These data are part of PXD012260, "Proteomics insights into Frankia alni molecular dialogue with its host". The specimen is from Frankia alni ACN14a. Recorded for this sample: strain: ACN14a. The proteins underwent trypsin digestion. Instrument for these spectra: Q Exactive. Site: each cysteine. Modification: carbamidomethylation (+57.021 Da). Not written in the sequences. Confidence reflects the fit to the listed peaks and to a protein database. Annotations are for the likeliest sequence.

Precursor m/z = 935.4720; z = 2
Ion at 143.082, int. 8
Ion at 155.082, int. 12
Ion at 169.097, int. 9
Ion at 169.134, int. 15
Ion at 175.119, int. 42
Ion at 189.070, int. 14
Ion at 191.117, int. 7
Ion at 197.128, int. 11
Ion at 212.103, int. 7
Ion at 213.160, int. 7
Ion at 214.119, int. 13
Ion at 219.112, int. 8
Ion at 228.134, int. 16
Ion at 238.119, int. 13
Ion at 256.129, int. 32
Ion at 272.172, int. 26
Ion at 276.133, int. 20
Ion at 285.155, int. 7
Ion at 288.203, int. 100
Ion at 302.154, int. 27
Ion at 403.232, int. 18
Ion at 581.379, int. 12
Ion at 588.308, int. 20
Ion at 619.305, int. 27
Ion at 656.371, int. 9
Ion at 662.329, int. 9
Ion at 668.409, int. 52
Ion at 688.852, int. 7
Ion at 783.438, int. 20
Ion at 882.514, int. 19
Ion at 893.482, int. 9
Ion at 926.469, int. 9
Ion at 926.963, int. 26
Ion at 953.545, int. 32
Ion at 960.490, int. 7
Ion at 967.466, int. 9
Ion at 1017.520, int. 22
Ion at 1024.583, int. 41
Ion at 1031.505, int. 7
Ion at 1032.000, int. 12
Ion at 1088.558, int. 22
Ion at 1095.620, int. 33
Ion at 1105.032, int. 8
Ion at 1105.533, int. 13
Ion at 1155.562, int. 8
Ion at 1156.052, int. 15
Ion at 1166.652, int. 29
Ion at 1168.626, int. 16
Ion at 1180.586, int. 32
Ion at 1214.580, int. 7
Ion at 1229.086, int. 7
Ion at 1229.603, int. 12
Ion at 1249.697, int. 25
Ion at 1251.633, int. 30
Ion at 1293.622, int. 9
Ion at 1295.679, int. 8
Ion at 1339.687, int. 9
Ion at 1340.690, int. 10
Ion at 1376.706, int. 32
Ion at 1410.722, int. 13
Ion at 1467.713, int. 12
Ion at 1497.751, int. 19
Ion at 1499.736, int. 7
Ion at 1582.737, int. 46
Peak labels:
- y1 +R, 175.119
- y2 +P, 272.172
- y5 +PVL, 581.379
- y6 +S, 668.409
- y7 +D, 783.438
- y8 +V, 882.514
- y9 +A, 953.545
- y10 +A, 1024.583
- y11 +A, 1095.620
- y12 +A, 1166.652
- y14 +DE, 1410.722
- y15 +S, 1497.751
- b2 +MG, 189.070
- b3 +L, 302.154
- p-H2O++, 926.469
- p-NH3++, 926.963
- internal AAA, 214.119
- internal AAAA, 285.155
Peptide call: MGLASDEAAAAVDSPVLPR
Match probability: 99%
Competing matches: n/a
Molecular formula: C79H132N22O28S | Calculated mass: 1868.9302 Da | Matched intensity: 37% | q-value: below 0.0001 | From protein: Methylitaconate delta2-delta3-isomerase (FRAAL5281, Q0RF37) | Residues: 309-327